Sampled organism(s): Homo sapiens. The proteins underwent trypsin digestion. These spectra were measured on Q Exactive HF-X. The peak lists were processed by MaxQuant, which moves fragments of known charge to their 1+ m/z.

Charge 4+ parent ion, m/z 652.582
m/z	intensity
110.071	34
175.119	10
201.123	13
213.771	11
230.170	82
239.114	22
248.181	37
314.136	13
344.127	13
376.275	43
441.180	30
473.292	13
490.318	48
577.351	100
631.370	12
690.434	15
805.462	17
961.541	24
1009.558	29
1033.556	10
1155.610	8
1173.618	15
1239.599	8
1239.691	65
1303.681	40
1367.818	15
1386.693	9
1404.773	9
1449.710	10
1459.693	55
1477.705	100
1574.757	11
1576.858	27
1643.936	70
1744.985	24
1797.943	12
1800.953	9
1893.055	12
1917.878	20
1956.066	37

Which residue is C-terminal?
K, that is, lysine.

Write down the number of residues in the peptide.
Residues: 19.

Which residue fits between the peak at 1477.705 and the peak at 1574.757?
Measured gap 97.052 versus residue mass 97.053: a match to proline (P).

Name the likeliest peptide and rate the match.
HTHIDK(tmt)PDC(cam)SGPPMDISNK(tmt) (prob. 0.99)

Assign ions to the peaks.
mz,ion
110.071,imm(H)
201.123,IS internal
230.170,intact tag
239.114,b2
344.127,PMD internal
376.275,y1
441.180,PPMD internal
473.292,y2-NH3
490.318,y2
577.351,y3
690.434,y4
805.462,y5
961.541,b6
1033.556,y7
1155.610,b8-H2O
1173.618,b8
1449.710,a11
1459.693,b11-H2O
1477.705,b11
1574.757,b12
1917.878,b15

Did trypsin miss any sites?
None were missed.

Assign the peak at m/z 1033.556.
m/z 1033.556 is identified as y7, representing the last 7 residues (PMDISNK), charge 1+.